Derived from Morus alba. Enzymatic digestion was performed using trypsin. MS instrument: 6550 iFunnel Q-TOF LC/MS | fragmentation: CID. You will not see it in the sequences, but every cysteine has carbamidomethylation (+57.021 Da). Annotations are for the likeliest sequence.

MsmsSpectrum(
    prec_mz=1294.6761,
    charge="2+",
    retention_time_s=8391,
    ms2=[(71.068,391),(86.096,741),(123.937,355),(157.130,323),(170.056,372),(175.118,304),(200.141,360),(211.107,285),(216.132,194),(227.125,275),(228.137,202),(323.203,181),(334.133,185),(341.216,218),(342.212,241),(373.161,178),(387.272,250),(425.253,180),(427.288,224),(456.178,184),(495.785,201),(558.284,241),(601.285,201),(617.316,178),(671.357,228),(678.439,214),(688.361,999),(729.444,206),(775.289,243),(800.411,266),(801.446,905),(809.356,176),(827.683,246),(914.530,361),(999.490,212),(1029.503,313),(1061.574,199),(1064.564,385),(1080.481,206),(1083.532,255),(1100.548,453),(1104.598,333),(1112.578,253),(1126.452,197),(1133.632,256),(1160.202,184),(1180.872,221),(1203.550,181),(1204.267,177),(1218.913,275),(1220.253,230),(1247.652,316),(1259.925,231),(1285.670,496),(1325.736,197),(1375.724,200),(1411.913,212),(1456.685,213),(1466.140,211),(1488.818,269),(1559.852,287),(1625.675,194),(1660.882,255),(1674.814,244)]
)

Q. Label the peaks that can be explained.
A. L/I immonium at 86.096, y1+ at 175.118, y3+ at 387.272, y5+ at 617.316, b6+ at 671.357, y6+ at 688.361, b7+ at 800.411, y7+ at 801.446, y8+ at 914.530, b9+ at 1029.503, b10-NH3+ at 1083.532, b10+ at 1100.548, y11+ at 1247.652, precursor-H2O++ at 1285.670, y12+ at 1375.724, y13+ at 1488.818, y14+ at 1559.852, y15+ at 1660.882, b15+ at 1674.814

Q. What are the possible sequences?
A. LLDITDEQTALQDAFLLADDVLR
Match probability: 99%
Close rivals: n/a